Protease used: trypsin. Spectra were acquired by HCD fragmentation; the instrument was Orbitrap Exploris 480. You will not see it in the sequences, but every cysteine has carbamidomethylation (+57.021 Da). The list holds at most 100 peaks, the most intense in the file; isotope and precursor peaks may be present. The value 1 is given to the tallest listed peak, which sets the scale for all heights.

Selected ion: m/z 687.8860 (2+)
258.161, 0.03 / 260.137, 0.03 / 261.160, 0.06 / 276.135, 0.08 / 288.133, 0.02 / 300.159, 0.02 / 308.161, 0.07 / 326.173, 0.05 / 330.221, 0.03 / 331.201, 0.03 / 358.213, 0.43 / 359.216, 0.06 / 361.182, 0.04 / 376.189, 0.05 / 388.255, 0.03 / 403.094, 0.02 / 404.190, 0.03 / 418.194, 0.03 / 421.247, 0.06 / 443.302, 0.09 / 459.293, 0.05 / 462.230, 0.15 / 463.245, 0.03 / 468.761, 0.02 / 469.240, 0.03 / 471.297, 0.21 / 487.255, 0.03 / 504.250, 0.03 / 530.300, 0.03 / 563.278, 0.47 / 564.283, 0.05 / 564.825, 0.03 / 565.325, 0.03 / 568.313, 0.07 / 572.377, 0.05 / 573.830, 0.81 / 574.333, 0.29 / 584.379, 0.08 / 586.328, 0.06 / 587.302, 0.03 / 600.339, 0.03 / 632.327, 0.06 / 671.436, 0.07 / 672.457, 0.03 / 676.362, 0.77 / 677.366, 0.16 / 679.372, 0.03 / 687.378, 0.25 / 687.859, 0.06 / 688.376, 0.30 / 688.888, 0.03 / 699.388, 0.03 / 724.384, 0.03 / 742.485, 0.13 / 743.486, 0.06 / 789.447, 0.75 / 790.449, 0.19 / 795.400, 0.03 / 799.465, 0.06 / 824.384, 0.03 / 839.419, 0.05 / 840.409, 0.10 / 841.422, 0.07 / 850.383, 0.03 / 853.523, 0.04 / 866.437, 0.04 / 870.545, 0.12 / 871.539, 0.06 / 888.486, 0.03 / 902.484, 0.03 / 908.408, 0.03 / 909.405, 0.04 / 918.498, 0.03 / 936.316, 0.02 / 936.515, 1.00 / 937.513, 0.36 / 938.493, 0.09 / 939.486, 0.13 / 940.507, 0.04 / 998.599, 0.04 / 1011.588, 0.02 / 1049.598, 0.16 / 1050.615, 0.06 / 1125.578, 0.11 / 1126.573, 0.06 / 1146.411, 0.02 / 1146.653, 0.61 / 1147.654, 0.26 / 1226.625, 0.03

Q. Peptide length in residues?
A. The peptide has 12 residues.

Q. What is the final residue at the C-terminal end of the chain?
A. Arginine, written R.

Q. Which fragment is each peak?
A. y3 (361.182); y4 (462.230); y5 (563.278); y6 (676.362); y7 (789.447); y8 (936.515); y8^2 (468.761); y9 (1049.598); y10 (1146.653); y10^2 (573.830); b3 (326.173); b5 (586.328); y8-H2O (918.498); y10-H2O^2 (564.825); b3-H2O (308.161); b4-H2O (421.247); b5-H2O (568.313); parent-NH3^2 (679.372); int(LF) (261.160); int(PLF) (358.213); int(PLFI) (471.297); int(PLFII) (584.379); int(PLF) M+1 (359.216); y5 M+1 (564.283); y10-H2O^2 M+1 (565.325); y10^2 M+1 (574.333); y6 M+1 (677.366); y7 M+1 (790.449); y8 M+1 (937.513); y10 M+1 (1147.654)

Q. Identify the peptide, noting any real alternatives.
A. EVPLFIITTEGR 99%

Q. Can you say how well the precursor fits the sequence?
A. The error is +1.4 ppm relative to the theoretical m/z of 687.8850.

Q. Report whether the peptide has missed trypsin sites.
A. No site was missed.